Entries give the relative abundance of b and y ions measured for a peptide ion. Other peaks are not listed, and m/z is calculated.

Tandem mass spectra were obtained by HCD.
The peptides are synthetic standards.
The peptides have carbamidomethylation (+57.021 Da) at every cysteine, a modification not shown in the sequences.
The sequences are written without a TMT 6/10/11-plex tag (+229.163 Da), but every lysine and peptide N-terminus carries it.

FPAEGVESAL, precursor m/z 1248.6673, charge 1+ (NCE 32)
290.171	1	y3
377.239	100	b1
474.291	11	b2
545.328	23	b3
674.371	46	b4
704.346	2	y7
731.393	31	b5
830.461	30	b6
872.436	34	y9
959.504	36	b7
1046.536	23	b8
1117.573	15	b9

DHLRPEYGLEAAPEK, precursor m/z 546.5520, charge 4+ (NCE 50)
241.632	2	b2^2+
251.152	5	b4^3+
253.163	4	y2^2+
301.689	30	y3^2+
345.197	54	b1
376.224	8	b4^2+
376.276	100	y1
424.751	3	b5^2+
482.256	27	b2
489.272	27	b6^2+
505.318	92	y2
570.804	8	b7^2+
595.340	12	b3
599.314	51	b8^2+
602.371	58	y3
655.856	14	b9^2+
720.378	14	b10^2+
751.441	3	b4
977.537	2	b6
1140.600	1	b7
1197.621	5	b8

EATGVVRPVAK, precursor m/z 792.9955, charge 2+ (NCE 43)
359.213	72	b1
376.276	41	y1
430.250	38	b2
447.313	36	y2
471.782	7	b7^2+
527.850	5	y8^2+
531.298	27	b3
588.319	51	b4
613.893	14	y10^2+
643.434	100	y4
687.387	64	b5
786.456	37	b6
942.557	21	b7
1054.693	12	y8
1155.741	16	y9
1209.715	8	b10
1226.778	28	y10

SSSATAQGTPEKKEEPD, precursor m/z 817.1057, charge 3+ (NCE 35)
231.098	20	y2
317.202	30	b1
404.234	20	b2
491.266	20	b3
562.303	40	b4
602.353	40	y6^2+
663.351	50	b5
715.401	100	y8^2+
734.388	50	b6
765.924	10	y9^2+
794.435	20	y10^2+
802.438	60	b12^2+
846.441	20	y5
858.464	10	y11^2+
862.447	30	b7
919.468	30	b8
944.507	10	y13^2+
1020.516	40	b9
1023.541	10	y15^2+
1429.794	30	y8

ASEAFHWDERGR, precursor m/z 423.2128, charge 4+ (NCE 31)
175.119	6	y1
194.624	8	y3^2+
232.140	7	y2
259.146	100	y4^2+
301.207	6	b1
316.659	3	y5^2+
319.155	11	y7^3+
368.177	3	y8^3+
388.242	13	y3
391.856	1	y9^3+
409.699	34	y6^2+
436.727	7	b6^2+
478.228	38	y7^2+
517.284	40	y4
529.766	1	b7^2+
551.763	14	y8^2+
587.281	30	y9^2+
588.319	38	b4
632.311	2	y5
651.801	1	y10^2+
695.318	4	y11^2+
735.387	29	b5
758.363	1	b11^2+
818.390	2	y6
872.446	2	b6